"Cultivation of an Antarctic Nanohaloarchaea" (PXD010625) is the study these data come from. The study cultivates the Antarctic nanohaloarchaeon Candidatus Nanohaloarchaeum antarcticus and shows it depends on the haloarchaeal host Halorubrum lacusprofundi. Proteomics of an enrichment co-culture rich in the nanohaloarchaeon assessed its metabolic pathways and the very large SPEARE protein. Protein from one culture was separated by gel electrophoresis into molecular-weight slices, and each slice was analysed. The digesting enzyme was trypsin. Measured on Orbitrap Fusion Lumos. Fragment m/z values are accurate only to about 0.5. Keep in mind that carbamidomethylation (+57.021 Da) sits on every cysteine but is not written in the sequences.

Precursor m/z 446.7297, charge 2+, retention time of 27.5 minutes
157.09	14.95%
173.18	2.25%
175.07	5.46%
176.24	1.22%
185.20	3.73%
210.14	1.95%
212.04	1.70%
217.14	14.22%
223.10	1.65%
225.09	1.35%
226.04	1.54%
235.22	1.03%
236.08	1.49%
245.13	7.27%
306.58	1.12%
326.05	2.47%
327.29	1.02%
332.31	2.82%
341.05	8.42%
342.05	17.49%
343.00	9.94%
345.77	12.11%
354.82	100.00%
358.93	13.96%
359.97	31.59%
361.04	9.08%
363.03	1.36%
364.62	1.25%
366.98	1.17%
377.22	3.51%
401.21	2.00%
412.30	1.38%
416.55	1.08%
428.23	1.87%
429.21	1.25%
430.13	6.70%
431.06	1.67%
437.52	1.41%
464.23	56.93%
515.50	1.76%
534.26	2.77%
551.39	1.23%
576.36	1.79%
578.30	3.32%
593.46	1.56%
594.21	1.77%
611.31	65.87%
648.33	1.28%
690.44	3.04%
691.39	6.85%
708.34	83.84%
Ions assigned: {"175.07": "y1", "377.22": "y3", "464.23": "y4", "611.31": "y5", "708.34": "y6", "354.82": "y6^2", "185.20": "b2", "691.39": "y6-17", "345.77": "y6-18^2", "401.21": "a4", "157.09": "y1-18 or a2"}
Candidates, best first: {"AIPFSSDR": "99%"}
Modified residues: none | Formula: C39H61N11O13 | Calculated monoisotopic mass: 891.4450 Da | Error: -0.2 ppm | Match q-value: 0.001 | Observed mass: 891.445 Da | Order taken from the database: A1-I2, S6-D7